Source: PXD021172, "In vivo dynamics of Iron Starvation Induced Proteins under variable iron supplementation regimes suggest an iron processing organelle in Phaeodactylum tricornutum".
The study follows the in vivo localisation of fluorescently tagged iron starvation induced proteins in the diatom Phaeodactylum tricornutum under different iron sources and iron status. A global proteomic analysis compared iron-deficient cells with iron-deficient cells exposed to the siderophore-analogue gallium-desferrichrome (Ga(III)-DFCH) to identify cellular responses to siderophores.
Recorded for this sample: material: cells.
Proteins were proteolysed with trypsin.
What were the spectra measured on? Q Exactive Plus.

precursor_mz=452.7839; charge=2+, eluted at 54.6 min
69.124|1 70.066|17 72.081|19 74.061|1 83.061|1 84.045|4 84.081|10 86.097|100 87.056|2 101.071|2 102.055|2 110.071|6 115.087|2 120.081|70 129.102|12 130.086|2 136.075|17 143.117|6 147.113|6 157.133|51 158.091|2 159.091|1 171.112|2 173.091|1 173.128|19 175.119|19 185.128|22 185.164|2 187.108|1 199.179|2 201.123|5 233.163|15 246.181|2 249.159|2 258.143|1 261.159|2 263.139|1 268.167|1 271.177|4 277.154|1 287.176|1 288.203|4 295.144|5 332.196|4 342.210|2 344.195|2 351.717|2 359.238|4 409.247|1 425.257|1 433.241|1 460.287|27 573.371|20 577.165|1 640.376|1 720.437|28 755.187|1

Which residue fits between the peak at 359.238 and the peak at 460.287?
The two peaks differ by 101.049; this matches threonine (T), residue mass 101.048.

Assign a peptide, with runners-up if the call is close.
ALFLTALR
Probability: 99%

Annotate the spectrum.
74.061 → immonium T
86.097 → immonium L/I
120.081 → immonium F
157.133 → a(2)
158.091 → y(1)-NH3
173.091 → TA internal
175.119 → y(1)
185.128 → b(2)
233.163 → LF-CO internal
261.159 → LF internal
271.177 → y(2)-NH3
288.203 → y(2)
332.196 → b(3)
342.210 → y(3)-NH3
351.717 → y(6)-H2O++
359.238 → y(3)
433.241 → FLTA internal
460.287 → y(4)
573.371 → y(5)
720.437 → y(6)

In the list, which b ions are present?
b2 and b3.

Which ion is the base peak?
That's immonium L/I at m/z 86.097, in other words the immonium ion of leucine or isoleucine.